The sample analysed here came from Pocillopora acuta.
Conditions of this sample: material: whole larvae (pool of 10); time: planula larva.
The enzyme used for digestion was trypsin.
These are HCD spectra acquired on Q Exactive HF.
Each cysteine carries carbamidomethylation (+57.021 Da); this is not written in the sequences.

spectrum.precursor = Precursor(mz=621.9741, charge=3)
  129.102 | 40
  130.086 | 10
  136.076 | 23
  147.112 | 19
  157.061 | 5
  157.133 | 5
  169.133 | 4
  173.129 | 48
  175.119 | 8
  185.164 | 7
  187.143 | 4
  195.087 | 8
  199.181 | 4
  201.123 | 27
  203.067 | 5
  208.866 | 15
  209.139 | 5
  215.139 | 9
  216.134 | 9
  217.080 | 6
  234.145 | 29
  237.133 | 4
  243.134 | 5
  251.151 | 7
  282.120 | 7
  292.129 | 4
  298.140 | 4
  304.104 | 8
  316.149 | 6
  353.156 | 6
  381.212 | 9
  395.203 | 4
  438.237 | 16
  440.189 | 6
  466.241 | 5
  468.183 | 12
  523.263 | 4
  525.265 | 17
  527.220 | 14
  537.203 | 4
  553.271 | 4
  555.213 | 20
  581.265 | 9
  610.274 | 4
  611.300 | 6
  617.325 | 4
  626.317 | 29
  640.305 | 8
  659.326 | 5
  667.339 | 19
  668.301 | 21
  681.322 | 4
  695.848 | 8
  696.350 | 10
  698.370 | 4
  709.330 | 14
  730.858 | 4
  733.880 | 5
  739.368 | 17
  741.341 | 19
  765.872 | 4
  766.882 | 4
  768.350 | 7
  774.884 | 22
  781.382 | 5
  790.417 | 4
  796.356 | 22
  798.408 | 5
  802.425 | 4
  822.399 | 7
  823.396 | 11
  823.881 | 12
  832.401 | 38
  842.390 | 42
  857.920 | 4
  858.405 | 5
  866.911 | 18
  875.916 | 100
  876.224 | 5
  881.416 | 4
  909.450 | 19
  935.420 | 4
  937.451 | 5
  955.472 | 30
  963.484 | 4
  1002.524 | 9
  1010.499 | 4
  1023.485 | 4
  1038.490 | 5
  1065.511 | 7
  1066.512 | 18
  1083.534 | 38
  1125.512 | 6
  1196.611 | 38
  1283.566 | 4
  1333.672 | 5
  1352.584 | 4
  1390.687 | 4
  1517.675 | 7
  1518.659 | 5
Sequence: ISDASGHLQITDTSGFSK
Certainty: 0.60
Also possible: LSDASGHLQITDTSGFSK, probability 0.40
These differ only by I and L, which have the same mass.
Marked peaks, taking the likeliest candidate: 147.112 y_1; 234.145 y_2; 381.212 y_3; 438.237 y_4; 525.265 y_5; 626.317 y_6; 741.341 y_7; 842.390 y_8; 955.472 y_9; 1083.534 y_10; 1196.611 y_11; 1333.672 y_12; 667.339 y_12^2+; 1390.687 y_13; 695.848 y_13^2+; 739.368 y_14^2+; 774.884 y_15^2+; 832.401 y_16^2+; 875.916 y_17^2+; 201.123 b_2; 316.149 b_3; 668.301 b_7; 781.382 b_8; 909.450 b_9; 129.102 y_1-18; 130.086 y_1-17; 216.134 y_2-18; 937.451 y_9-18; 1065.511 y_10-18; 1066.512 y_10-17; 730.858 y_14-17^2+; 765.872 y_15-18^2+; 823.396 y_16-18^2+; 823.881 y_16-17^2+; 866.911 y_17-18^2+; 298.140 b_3-18; 173.129 a_2; 640.305 a_7; 187.143 internal-IT-28; 195.087 internal-GH; 203.067 internal-SD; 215.139 internal-IT; 217.080 internal-TD; 251.151 internal-HL; 282.120 internal-SGH; 292.129 internal-SGF; 353.156 internal-ASGH; 395.203 internal-SGHL; 696.350 y_13^2+ iso1